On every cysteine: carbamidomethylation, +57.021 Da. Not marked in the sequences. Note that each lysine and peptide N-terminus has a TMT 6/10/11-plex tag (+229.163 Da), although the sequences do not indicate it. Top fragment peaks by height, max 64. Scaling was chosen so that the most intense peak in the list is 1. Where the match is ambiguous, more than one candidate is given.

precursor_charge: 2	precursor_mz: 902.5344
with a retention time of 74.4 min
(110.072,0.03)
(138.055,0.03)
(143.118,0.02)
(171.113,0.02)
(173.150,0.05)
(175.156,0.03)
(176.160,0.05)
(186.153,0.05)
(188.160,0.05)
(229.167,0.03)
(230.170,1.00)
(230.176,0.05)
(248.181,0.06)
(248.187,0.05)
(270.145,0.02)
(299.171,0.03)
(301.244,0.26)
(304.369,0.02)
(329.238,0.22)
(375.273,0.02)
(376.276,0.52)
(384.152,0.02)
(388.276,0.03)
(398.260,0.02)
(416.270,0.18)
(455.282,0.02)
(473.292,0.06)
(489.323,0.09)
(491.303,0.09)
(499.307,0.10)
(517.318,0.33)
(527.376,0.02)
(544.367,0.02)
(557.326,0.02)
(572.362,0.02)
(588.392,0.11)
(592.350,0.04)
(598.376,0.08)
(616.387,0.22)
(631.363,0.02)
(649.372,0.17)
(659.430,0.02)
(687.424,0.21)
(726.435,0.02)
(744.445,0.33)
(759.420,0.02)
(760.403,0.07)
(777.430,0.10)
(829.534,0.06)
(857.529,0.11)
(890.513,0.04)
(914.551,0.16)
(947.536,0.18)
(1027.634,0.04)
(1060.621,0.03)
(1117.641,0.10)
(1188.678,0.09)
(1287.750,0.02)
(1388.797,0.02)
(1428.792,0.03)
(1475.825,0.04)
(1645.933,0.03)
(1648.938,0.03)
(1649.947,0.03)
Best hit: VSTVAGIGIQGTDK
Confidence: firm, 99%
Competing matches: none
PTMs: only the fixed ones
Elemental formula: C73[13C]8H140N18[15N]2O25
Error: +1.9 ppm
Matched intensity: 88%
Measured neutral mass: 1803.054 Da
Residues the ladder does not order: none
Explained peaks: intact tag (230.170), y1 (376.276), b3 (517.318), b6 (744.445), a1 (301.244), b4 (616.387), b1 (329.238), b5 (687.424), b2 (416.270), y7 (947.536), y4 (649.372), b8 (914.551), a4 (588.392), b7 (857.529), y9 (1117.641), b3-H2O (499.307), y5 (777.430), y10 (1188.678), a3 (489.323), y2 (491.303), b4-H2O (598.376), y5-NH3 (760.403), y2-H2O (473.292), a7 (829.534), y3 (592.350), b9 (1027.634), y6 (890.513), y13 (1475.825), y8 (1060.621), a2 (388.276), internal GIQ (299.171), b13 (1428.792), y5-H2O (759.420), a5 (659.430), y11 (1287.750), internal VA (171.113), b2-H2O (398.260), internal VA-CO (143.118), y12 (1388.797), b6-H2O (726.435), y4-H2O (631.363)

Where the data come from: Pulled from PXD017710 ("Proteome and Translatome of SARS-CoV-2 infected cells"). The material is from Homo sapiens. The protease used was trypsin. Spectra from Q Exactive HF, fragmentation method HCD.